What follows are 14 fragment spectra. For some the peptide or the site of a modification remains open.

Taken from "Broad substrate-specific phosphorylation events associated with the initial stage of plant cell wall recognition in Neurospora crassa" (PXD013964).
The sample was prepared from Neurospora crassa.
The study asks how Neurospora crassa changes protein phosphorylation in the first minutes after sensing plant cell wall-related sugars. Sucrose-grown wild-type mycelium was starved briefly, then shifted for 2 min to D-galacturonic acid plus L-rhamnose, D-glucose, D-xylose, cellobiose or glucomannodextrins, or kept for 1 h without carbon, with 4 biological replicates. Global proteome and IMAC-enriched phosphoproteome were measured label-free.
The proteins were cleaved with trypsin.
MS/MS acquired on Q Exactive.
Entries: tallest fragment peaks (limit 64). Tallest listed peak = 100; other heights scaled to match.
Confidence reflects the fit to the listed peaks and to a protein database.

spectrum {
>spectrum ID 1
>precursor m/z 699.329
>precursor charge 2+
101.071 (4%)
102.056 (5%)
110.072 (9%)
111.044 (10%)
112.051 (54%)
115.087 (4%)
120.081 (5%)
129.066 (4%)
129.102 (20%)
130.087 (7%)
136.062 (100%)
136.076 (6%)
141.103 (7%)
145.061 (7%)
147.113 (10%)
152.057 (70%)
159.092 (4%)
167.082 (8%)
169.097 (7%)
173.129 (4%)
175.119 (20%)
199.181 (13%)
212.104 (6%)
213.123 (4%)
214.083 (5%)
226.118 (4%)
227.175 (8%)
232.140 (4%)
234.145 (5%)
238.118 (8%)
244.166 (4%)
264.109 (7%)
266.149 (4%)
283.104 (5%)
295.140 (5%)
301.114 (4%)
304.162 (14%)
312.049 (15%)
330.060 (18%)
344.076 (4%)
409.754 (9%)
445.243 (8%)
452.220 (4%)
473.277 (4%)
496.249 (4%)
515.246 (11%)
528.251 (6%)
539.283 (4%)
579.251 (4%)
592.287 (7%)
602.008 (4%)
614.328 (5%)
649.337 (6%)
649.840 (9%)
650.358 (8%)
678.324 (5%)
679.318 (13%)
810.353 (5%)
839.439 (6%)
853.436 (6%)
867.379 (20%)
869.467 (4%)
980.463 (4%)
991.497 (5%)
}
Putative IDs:
1. ILTS(ph)PQVM(ox)EAGR [75%]
2. ILT(ph)SPQVM(ox)EAGR [15%]
The doubt is over which residue is modified.
Species: Neurospora crassa
Observed mass: 1396.643 Da
Labelled peaks, assuming the first: y1 = 175.119, a2 = 199.181, b2 = 227.175, y8-CH4SO = 839.439, E immonium = 102.056, y6-CH4SO = 614.328, y6 = 678.324, Q immonium = 101.071, y5 = 579.251, y8(2+) = 452.220, y2 = 232.140

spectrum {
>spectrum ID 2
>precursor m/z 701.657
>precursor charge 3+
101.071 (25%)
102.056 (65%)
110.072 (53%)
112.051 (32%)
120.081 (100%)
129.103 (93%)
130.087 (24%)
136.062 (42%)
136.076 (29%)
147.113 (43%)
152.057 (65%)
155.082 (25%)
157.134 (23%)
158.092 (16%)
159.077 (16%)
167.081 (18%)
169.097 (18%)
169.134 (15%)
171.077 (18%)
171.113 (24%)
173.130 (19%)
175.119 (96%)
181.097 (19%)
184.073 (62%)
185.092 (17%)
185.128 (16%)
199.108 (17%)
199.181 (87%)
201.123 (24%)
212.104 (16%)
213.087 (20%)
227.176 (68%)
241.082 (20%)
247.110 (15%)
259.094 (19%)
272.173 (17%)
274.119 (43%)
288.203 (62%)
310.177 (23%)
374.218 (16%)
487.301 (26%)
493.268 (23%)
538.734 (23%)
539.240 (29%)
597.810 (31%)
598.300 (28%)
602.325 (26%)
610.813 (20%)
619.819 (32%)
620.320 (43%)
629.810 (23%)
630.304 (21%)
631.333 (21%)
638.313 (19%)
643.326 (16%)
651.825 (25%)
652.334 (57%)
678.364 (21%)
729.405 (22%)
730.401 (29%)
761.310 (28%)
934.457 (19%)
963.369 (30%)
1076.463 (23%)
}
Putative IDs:
1. TREYKS(ph)AEEAQQDLAAGR [75%]
2. T(ph)REYKSAEEAQQDLAAGR [10%]
3. TREY(ph)KSAEEAQQDLAAGR [5%]
The doubt is over which residue is modified.
Species: Neurospora crassa
Observed mass: 2101.949 Da
Labelled peaks, assuming the first: y1 = 175.119, E immonium = 102.056, Y immonium = 136.076, y7 = 730.401, y5 = 487.301, y6 = 602.325, Q immonium = 101.071, y12(2+) = 629.810, b5 = 678.364, b11-H3PO4(2+) = 638.313, y4 = 374.218, y1-NH3 = 158.092

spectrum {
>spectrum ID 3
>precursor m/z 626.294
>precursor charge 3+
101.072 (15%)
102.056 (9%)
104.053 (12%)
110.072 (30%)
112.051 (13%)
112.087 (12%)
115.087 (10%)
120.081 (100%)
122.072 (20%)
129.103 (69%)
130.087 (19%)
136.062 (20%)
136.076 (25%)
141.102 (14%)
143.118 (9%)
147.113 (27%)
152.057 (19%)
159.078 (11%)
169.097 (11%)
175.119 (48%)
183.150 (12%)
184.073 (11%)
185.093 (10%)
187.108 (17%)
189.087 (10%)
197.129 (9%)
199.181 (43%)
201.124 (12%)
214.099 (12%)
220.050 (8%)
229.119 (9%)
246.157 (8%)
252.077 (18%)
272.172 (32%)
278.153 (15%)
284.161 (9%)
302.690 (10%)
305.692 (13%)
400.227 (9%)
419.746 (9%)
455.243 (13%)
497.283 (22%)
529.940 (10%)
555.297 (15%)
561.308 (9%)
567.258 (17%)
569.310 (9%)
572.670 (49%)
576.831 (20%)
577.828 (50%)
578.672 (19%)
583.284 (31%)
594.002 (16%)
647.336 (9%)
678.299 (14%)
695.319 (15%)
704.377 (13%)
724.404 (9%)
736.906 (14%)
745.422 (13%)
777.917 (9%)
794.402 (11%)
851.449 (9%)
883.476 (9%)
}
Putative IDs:
1. TGS(ph)PTKGLGGFVQSAMMK [75%]
2. TGSPT(ph)KGLGGFVQSAMMK [10%]
The doubt is over which residue is modified.
Species: Neurospora crassa
Observed mass: 1875.860 Da
Labelled peaks, assuming the first: F immonium = 120.081, y1-H2O = 129.103, y1 = 147.113, y1-NH3 = 130.087, y5 = 567.258, y2 = 278.153, y6 = 695.319, Q immonium = 101.072, y6-NH3 = 678.299, M immonium = 104.053, y7 = 794.402, b2 = 159.078, b8-H3PO4 = 724.404

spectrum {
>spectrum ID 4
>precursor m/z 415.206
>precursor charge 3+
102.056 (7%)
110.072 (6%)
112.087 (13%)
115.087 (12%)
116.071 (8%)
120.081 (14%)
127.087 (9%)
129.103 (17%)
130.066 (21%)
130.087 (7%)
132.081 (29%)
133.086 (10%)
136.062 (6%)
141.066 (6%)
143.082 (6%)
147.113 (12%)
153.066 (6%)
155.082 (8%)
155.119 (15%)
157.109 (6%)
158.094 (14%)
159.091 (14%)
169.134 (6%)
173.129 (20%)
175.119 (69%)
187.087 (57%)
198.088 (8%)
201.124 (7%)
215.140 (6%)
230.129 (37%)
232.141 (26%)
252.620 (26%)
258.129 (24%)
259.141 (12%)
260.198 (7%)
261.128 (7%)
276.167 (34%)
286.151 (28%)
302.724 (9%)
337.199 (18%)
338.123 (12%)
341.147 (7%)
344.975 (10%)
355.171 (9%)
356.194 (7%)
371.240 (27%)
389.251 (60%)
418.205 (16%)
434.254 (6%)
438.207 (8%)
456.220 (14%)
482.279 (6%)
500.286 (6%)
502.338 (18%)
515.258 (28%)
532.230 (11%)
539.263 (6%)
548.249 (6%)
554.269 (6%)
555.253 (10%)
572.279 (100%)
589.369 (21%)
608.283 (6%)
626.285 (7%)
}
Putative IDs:
1. RES(ph)TTSLITR [60%]
2. REST(ph)TSLITR [20%]
3. RESTT(ph)SLITR [15%]
The doubt is over which residue is modified.
Species: Neurospora crassa
Observed mass: 1242.596 Da
Labelled peaks, assuming the first: y1 = 175.119, y3 = 389.251, y2 = 276.167, b2 = 286.151, y3-H2O = 371.240, y5 = 589.369, y4 = 502.338, y6-NH3(2+) = 337.199, b4-H3PO4 = 456.220, y1-NH3 = 158.094, R-NH3 immonium = 112.087, y2-NH3 = 259.141, b3-H3PO4 = 355.171, E immonium = 102.056, y1-H2O = 157.109

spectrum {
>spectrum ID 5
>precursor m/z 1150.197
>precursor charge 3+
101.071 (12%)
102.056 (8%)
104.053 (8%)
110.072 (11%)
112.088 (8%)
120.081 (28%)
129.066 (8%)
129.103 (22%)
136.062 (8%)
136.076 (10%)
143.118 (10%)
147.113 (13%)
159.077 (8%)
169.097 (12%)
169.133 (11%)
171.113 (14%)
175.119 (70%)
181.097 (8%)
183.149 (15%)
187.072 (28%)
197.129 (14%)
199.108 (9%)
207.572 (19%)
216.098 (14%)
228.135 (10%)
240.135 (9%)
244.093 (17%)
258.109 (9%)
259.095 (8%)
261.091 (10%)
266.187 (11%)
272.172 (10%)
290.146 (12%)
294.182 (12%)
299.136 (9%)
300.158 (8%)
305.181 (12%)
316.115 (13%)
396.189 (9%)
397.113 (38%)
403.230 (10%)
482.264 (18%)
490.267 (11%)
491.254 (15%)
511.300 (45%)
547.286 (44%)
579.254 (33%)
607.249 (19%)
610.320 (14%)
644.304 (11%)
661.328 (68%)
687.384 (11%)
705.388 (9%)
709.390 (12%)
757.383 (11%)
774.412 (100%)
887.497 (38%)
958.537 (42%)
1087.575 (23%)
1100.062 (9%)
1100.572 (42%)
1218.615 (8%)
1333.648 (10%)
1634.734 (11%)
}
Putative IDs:
1. NTT(ph)PLPVGLDQVAGEELGEDDMEAILNGSLDR [95%]
Bond coverage: 16 of 31
Species: Neurospora crassa
Observed mass: 3447.569 Da
Labelled peaks: y7 = 774.412, y1 = 175.119, y6 = 661.328, y5 = 547.286, y9 = 958.537, b3 = 397.113, y8 = 887.497, a5 = 579.254, internal-GE = 187.072, y10 = 1087.575, b5 = 607.249, internal-PVGLD = 482.264, internal-DQ = 244.093, b2 = 216.098, internal-PV = 197.129, internal-GL = 171.113, internal-PVGLDQ = 610.320, internal-GEE = 316.115, Q immonium = 101.071, y2 = 290.146, internal-PV-CO = 169.133, y6-NH3 = 644.304, y7-NH3 = 757.383, y15 = 1634.734, y4 = 490.267, internal-QV = 228.135, internal-ME = 261.091, y12 = 1333.648, internal-GL-CO = 143.118, y3 = 403.230, b7-H3PO4 = 705.388, b4-H3PO4 = 396.189, b3-H3PO4 = 299.136, internal-AGE = 258.109, internal-AG = 129.066, internal-GE-CO = 159.077, R-NH3 immonium = 112.088, E immonium = 102.056, y11 = 1218.615, internal-EE = 259.095, internal-ELG = 300.158, M immonium = 104.053

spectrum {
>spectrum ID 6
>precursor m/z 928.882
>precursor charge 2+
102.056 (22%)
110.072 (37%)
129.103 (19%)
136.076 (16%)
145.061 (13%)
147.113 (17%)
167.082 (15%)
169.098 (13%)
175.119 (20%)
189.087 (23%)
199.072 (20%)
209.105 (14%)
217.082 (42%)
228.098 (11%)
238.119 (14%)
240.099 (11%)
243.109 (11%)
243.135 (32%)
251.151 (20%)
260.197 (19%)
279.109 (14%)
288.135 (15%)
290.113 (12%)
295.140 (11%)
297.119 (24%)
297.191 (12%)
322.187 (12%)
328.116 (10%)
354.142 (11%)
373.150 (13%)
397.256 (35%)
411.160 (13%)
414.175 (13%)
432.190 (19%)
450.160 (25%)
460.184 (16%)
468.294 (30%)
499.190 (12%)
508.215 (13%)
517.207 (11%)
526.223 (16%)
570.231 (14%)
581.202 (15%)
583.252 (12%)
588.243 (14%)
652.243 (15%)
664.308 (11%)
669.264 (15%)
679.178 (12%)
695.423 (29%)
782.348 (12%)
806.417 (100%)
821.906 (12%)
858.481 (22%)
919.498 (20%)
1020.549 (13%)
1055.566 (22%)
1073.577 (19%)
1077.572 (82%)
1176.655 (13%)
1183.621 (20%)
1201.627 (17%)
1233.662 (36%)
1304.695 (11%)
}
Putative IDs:
1. SGT(ph)S(ph)YGAGSAYGGIAHLK [25%]
2. SGTS(ph)Y(ph)GAGSAYGGIAHLK [20%]
3. SGT(ph)SY(ph)GAGSAYGGIAHLK [20%]
4. S(ph)GTS(ph)YGAGSAYGGIAHLK [15%]
The doubt is over which residue is modified.
Observed mass: 1855.749 Da
Labelled peaks, assuming the first: H immonium = 110.072, y3 = 397.256, y4 = 468.294, y7 = 695.423, y8 = 858.481, y11-H2O = 1055.566, y13-H2O = 1183.621, y2 = 260.197, y11 = 1073.577, y1-H2O = 129.103, y13 = 1201.627, y1 = 147.113, Y immonium = 136.076, b2 = 145.061, internal-IAH = 322.187, b3-H3PO4 = 228.098

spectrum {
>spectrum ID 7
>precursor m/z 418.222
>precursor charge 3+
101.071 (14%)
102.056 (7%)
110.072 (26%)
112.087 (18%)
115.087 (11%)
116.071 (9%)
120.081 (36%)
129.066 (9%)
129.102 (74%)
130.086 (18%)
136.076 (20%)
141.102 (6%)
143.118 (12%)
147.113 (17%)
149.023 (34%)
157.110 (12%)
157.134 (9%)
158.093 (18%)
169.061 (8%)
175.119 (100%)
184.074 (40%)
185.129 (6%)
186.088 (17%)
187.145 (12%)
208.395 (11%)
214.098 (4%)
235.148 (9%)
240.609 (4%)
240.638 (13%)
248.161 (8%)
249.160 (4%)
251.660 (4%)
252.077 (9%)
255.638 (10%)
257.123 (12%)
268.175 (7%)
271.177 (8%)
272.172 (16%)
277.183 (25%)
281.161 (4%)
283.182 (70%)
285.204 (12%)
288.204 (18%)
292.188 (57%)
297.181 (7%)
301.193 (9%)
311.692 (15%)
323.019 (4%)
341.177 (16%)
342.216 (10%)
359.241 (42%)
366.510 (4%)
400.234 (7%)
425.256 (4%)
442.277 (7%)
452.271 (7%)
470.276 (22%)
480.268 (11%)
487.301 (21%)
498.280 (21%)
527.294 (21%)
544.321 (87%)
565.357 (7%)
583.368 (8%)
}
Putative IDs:
1. RKS(ph)SGLGQALR [50%]
2. RKSS(ph)GLGQALR [45%]
The doubt is over which residue is modified.
Species: Neurospora crassa
Observed mass: 1251.644 Da
Labelled peaks, assuming the first: y1 = 175.119, y5 = 544.321, y3 = 359.241, y4-NH3 = 470.276, y5-NH3 = 527.294, y4 = 487.301, b5-H3PO4 = 498.280, y1-NH3 = 158.093, y2 = 288.204, R-NH3 immonium = 112.087, Q immonium = 101.071, b2 = 285.204, internal-GQA = 257.123, y1-H2O = 157.110, y3-NH3 = 342.216, y2-NH3 = 271.177, b2-NH3 = 268.175

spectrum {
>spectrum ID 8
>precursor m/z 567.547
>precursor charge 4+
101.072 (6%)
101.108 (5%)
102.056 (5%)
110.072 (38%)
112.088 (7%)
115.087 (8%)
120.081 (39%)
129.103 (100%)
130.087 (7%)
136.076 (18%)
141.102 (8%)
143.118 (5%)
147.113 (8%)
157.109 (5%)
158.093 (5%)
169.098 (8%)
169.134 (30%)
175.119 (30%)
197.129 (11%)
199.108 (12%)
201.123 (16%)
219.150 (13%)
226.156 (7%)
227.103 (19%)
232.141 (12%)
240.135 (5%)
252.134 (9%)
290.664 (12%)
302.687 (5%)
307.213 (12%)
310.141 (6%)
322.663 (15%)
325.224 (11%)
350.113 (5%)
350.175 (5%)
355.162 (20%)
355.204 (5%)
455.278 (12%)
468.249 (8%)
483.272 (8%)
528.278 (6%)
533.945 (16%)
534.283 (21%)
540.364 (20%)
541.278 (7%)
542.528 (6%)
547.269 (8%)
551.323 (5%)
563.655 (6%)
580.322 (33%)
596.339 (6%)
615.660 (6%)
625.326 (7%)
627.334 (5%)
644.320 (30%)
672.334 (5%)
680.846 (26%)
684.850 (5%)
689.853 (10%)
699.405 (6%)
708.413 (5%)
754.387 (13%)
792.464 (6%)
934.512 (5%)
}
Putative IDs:
1. KPVPEQLKPAT(ph)PEKPPM(ox)QR [99%]
Bond coverage: 7 of 18
Species: Neurospora crassa
Observed mass: 2266.159 Da
Labelled peaks: y5-CH4SO = 580.322, y5 = 644.320, y1 = 175.119, internal-PEQ = 355.162, y5(2+) = 322.663, b3-H2O = 307.213, y5-CH4SO(2+) = 290.664, b3 = 325.224, internal-PEQL = 468.249, y4-CH4SO = 483.272, y4 = 547.269, b2 = 226.156, R-NH3 immonium = 112.088, y9-H3PO4(2+) = 541.278, y11-H3PO4(2+) = 625.326, internal-PEQLK = 596.339, b7 = 792.464, Q immonium = 101.072, E immonium = 102.056, y1-H2O = 157.109, y6-CH4SO = 708.413, y8-CH4SO = 934.512, y1-NH3 = 158.093, b5 = 551.323, a1 = 101.108, internal-PAT(ph) = 350.113

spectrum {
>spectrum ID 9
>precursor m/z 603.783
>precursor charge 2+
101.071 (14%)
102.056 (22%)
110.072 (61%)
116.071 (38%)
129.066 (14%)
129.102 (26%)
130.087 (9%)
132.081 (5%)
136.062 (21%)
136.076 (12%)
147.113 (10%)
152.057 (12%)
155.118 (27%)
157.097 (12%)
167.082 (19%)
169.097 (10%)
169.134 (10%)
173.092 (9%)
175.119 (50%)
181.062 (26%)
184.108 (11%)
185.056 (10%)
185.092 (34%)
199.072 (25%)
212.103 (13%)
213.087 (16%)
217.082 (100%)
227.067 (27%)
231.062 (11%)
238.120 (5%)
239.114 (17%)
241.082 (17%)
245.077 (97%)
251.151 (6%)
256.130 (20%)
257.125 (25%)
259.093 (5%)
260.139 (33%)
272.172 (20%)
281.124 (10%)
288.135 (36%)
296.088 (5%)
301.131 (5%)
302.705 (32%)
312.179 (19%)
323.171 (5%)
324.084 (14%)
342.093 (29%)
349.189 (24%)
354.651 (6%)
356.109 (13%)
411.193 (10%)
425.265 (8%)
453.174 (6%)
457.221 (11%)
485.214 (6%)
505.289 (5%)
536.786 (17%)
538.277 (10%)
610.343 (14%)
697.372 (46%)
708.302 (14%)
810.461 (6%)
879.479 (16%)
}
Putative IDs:
1. QTS(ph)ISNAIHR [90%]
2. QT(ph)SISNAIHR [5%]
The doubt is over which residue is modified.
Bond coverage: 6 of 9
Species: Neurospora crassa
Observed mass: 1205.551 Da
Labelled peaks, assuming the first: H immonium = 110.072, y1 = 175.119, y6 = 697.372, y6(2+) = 349.189, y2 = 312.179, b2-NH3 = 213.087, y8-H3PO4 = 879.479, a1 = 101.071, y5 = 610.343, b2-H2O = 212.103, y3 = 425.265, y7 = 810.461

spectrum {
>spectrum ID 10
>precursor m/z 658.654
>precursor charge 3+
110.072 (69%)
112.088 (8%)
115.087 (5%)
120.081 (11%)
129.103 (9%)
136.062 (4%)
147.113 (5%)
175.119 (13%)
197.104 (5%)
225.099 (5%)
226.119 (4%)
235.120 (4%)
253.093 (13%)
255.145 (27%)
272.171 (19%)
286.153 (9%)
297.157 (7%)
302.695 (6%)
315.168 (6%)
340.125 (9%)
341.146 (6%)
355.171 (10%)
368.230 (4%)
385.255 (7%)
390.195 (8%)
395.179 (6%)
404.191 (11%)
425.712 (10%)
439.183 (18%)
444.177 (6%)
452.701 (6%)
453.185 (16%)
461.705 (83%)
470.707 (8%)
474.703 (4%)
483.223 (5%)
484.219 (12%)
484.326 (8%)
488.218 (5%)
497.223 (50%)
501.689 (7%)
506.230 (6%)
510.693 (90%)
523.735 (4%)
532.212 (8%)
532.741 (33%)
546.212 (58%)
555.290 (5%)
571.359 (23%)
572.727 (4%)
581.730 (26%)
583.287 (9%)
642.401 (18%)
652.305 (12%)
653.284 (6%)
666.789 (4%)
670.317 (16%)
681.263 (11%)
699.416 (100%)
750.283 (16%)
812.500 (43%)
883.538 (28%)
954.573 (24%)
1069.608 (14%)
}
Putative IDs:
1. RES(ph)EVSHDAALGASVIPR [99%]
Bond coverage: 13 of 17
Species: Neurospora crassa
Observed mass: 1972.940 Da
Labelled peaks: y7 = 699.416, b8(2+) = 510.693, b8-H3PO4(2+) = 461.705, H immonium = 110.072, b9(2+) = 546.212, b9-H3PO4(2+) = 497.223, y8 = 812.500, b10-H3PO4(2+) = 532.741, y9 = 883.538, y2-NH3 = 255.145, b10(2+) = 581.730, y10 = 954.573, y5 = 571.359, y2 = 272.171, y6 = 642.401, b6-H2O = 750.283, b6-H3PO4 = 670.317, b7(2+) = 453.185, y11 = 1069.608, y1 = 175.119, internal-HD = 253.093, b4-H3PO4 = 484.219, b7-H3PO4(2+) = 404.191, b5 = 681.263, b3-H3PO4 = 355.171, b2 = 286.153, internal-SHD = 340.125, b5-H3PO4 = 583.287, y4 = 484.326, R-NH3 immonium = 112.088, y3 = 385.255, b8-H2O(2+) = 501.689, b7-H2O(2+) = 444.177, internal-GASV = 315.168, internal-SH-CO = 197.104, internal-SH = 225.099, y3-NH3 = 368.230, b12(2+) = 666.789, b10-H2O(2+) = 572.727

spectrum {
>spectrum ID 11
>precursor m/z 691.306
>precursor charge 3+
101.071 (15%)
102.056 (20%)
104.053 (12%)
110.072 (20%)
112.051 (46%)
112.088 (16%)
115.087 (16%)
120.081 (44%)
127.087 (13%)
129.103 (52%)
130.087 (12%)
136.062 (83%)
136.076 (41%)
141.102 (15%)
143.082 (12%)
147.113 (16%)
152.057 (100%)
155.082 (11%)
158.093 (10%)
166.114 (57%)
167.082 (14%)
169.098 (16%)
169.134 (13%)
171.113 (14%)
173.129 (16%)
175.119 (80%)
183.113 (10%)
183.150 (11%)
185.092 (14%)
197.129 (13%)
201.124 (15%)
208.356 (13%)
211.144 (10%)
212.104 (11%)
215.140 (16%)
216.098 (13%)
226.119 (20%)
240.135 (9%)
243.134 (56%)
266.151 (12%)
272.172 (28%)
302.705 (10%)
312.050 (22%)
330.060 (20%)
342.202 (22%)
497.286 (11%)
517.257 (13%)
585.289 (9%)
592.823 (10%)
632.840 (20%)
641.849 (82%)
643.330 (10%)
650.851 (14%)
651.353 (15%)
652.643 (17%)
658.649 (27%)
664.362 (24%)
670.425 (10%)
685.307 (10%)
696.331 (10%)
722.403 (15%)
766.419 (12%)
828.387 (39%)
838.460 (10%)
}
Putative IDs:
1. EDRS(ph)ITQESPQSSTDRR [85%]
Bond coverage: 4 of 16
Species: Neurospora crassa
Observed mass: 2070.896 Da
Labelled peaks: y1 = 175.119, y2(2+) = 166.114, p-H3PO4(3+) = 658.649, a1 = 102.056, R-NH3 immonium = 112.088, Q immonium = 101.071, y9(2+) = 517.257, y12(2+) = 696.331, y1-NH3 = 158.093, p-H2O(3+) = 685.307

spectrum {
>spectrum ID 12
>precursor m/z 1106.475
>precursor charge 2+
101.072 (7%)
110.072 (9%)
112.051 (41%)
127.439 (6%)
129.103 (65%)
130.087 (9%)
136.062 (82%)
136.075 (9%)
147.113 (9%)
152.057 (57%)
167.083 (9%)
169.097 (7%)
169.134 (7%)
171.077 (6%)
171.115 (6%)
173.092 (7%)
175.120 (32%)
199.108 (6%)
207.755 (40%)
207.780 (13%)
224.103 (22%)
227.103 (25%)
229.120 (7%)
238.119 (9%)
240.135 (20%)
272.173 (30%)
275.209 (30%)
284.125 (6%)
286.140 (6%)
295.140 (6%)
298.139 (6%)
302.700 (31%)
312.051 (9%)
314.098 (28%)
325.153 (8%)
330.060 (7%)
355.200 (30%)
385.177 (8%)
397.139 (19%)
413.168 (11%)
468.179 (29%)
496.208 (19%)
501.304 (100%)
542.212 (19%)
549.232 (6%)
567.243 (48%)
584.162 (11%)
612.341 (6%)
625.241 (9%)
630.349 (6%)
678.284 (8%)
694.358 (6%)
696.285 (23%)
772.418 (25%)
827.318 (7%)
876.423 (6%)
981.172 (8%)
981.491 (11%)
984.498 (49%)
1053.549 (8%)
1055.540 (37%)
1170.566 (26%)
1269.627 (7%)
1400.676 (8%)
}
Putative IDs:
1. ATS(ph)EDVEMVDAPDAAEPEKK [90%]
2. AT(ph)SEDVEMVDAPDAAEPEKK [10%]
The doubt is over which residue is modified.
Bond coverage: 12 of 19
Species: Neurospora crassa
Observed mass: 2210.935 Da
Labelled peaks, assuming the first: y4 = 501.304, y1-H2O = 129.103, y9 = 984.498, y10 = 1055.540, y2 = 275.209, internal-PEK = 355.200, y11 = 1170.566, y7 = 772.418, b5 = 584.162, y1 = 147.113, y1-NH3 = 130.087, y13 = 1400.676, b2 = 173.092, y12 = 1269.627, y5 = 630.349, internal-AEP = 298.139, y5-H2O = 612.341, internal-VDA = 286.140, internal-DAP = 284.125

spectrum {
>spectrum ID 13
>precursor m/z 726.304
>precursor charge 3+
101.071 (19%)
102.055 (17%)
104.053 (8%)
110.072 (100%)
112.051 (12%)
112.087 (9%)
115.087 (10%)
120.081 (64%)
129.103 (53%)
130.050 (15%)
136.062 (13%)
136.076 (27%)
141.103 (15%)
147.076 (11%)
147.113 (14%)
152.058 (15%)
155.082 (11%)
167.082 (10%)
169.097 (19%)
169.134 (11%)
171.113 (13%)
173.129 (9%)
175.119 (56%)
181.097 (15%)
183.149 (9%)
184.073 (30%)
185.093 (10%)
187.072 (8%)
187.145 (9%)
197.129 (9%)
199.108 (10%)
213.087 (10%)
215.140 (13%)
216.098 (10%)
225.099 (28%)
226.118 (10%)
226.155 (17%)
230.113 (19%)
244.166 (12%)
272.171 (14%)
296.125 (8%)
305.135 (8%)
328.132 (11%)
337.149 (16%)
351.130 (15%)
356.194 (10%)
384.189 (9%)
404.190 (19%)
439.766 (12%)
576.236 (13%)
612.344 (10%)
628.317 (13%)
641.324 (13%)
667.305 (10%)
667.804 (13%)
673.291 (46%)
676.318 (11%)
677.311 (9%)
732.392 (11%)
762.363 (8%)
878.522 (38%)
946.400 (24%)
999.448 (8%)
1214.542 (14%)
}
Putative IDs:
1. APSNISAPM(ox)TFGS(ph)FPGDNDR [80%]
2. APSNISAPM(ox)T(ph)FGSFPGDNDR [5%]
The doubt is over which residue is modified.
Species: Neurospora crassa
Observed mass: 2175.890 Da
Labelled peaks, assuming the first: F immonium = 120.081, y1 = 175.119, y6 = 673.291, y9-H3PO4 = 946.400, y3 = 404.190, b2 = 169.097, y6(2+) = 337.149, a2 = 141.103, y5 = 576.236, b7 = 641.324, R-NH3 immonium = 112.087, M immonium = 104.053

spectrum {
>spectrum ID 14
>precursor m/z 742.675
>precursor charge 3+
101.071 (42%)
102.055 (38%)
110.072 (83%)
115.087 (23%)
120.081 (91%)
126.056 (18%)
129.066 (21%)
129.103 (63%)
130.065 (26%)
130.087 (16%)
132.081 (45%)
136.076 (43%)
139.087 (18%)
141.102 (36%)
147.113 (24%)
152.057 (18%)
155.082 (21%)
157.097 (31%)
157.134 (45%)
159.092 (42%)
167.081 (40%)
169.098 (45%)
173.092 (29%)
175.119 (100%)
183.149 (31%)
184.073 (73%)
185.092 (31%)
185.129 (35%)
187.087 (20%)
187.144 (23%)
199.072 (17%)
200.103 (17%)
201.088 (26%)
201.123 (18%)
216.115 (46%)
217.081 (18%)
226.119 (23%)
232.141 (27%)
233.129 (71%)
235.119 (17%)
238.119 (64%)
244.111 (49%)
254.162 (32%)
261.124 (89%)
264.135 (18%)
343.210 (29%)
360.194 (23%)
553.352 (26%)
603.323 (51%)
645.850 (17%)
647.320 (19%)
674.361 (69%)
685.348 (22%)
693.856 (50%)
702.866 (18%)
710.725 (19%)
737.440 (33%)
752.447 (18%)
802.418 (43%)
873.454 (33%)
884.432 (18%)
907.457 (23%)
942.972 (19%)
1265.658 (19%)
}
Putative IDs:
1. GWAS(ph)PFREVDQAQASNAGVR [90%]
Bond coverage: 6 of 19
Species: Neurospora crassa
Observed mass: 2225.003 Da
Labelled peaks: y1 = 175.119, F immonium = 120.081, y7 = 674.361, y6 = 603.323, b2 = 244.111, a2 = 216.115, y8 = 802.418, Q immonium = 101.071, W immonium = 159.092, E immonium = 102.055, y9 = 873.454, y17-H3PO4(2+) = 907.457, y18-H3PO4(2+) = 942.972